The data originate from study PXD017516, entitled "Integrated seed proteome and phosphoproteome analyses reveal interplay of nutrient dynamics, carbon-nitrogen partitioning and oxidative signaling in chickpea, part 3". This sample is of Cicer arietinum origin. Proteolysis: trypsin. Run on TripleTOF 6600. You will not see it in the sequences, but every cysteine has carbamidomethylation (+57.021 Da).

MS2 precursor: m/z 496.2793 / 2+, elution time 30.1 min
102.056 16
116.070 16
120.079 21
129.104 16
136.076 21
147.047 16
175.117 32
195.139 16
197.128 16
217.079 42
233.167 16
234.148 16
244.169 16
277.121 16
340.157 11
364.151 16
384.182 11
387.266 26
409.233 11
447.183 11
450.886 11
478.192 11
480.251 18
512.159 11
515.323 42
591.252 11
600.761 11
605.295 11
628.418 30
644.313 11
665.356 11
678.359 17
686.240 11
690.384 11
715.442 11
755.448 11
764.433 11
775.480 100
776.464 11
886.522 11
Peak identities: y1 +R (175.117) | y3 +VL (387.266) | y4 +Q (515.323) | y5 +L (628.418) | y6 +F (775.480) | b2 +SE (217.079) | b3 +F (364.151) | b5 +LQ (605.295) | y7-H2O (886.522) | imm E (102.056) | imm F (120.079)
Best candidate: SEFLQVLR - fairly high
Calculated mass: 990.5498 Da | Mass error: -5.8 ppm | Intensity explained: 48% | Bond coverage: 5 of 7 | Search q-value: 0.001 | Species: Cicer arietinum | Measured neutral mass: 990.544 Da